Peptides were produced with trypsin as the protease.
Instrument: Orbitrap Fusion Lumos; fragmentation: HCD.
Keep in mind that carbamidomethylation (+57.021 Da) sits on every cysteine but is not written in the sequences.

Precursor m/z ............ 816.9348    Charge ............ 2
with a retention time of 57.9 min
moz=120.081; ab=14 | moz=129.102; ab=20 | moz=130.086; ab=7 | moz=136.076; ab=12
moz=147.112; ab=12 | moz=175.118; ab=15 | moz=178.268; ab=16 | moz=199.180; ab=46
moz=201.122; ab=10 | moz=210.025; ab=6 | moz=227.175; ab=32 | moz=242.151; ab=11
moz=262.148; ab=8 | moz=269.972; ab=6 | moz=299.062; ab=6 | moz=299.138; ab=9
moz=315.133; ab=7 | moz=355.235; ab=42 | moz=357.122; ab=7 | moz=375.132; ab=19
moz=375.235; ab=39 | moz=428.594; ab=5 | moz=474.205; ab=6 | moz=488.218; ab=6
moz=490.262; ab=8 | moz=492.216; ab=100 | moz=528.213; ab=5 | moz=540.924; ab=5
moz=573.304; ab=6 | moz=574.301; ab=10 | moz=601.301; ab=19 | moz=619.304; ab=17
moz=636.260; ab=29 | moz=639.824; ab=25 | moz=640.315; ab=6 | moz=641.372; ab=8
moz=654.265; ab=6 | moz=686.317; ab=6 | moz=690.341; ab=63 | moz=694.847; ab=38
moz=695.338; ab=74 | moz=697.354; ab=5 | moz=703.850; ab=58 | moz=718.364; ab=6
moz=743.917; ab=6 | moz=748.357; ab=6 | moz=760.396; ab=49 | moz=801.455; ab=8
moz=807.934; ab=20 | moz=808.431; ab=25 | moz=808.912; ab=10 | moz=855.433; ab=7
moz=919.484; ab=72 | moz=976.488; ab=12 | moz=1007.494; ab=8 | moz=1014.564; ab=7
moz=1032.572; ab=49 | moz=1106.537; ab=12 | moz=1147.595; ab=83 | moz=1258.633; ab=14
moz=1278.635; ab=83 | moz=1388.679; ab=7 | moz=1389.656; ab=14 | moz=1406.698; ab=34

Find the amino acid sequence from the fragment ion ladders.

The neutral mass is 1631.855 Da for the 2+ precursor at m/z 816.9348.

Series: y; read from: C-terminus; start: water plus a proton (19.018):
y1 175.118: +156.100 = R
y2 262.148: +87.030 = S
y3 375.235: +113.087 = L/I
y4 490.262: +115.027 = D
y5 619.304: +129.042 = E
y6 690.341: +71.037 = A
y8 919.484: +229.143 = a gap that may be K + T (this step gives no order)
y9 1032.572: +113.088 = L/I
y10 1147.595: +115.023 = D
y11 1278.635: +131.040 = M
y12 1406.698: +128.063 = Q
Final y -> MH+: 226.16 = tentatively L/I + L/I

The b ladder begins at 1.007 (a proton) and is read from the N-terminus:
b2 227.175: +226.168 = tentatively L/I + L/I
b3 355.235: +128.060 = Q
b5 601.301: +246.066 = a gap that may be D + M (this step gives no order)
b ion 1014.564: +413.263 = a gap of unknown composition
b ion 1258.633: +244.069 = a gap that may be D + E, or M(+15.99) + P (this step gives no order)
From the end of the b ladder to the whole peptide (MH+, less water): 356.22 = a gap of unknown composition

These steps get as far as [226.168 Da]QMDL[229.143 Da]AEDLSR, leaving the gaps open. I and L are not distinguished.

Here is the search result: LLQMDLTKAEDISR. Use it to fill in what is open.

The gap of 226.168 is LL, calculated 226.168.
The gap of 229.143 is TK, calculated 229.143.
The whole peptide comes to 1631.855 Da, against 1631.855 measured.

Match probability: 99%
Peak labels: y1 at 175.118; a2 at 199.180; int(IS) at 201.122; b2 at 227.175; int(LQ) at 242.151; y2 at 262.148; b3 at 355.235; int(QMD) at 375.132; y3 at 375.235; int(LQMD) at 488.218; y4 at 490.262; a5 at 573.304; y10(2+) at 574.301; b5 at 601.301; y5 at 619.304; y11(2+) at 639.824; y6 at 690.341; y12-H2O(2+) at 694.847; y12-NH3(2+) at 695.338; b6-NH3 at 697.354; y12(2+) at 703.850; y13(2+) at 760.396; precursor-H2O(2+) at 807.934; precursor-H2O(2+) M+1 at 808.431; y8 at 919.484; b9 at 1014.564; y9 at 1032.572; y10 at 1147.595; b11 at 1258.633; y11 at 1278.635; y12-H2O at 1388.679; y12-NH3 at 1389.656; y12 at 1406.698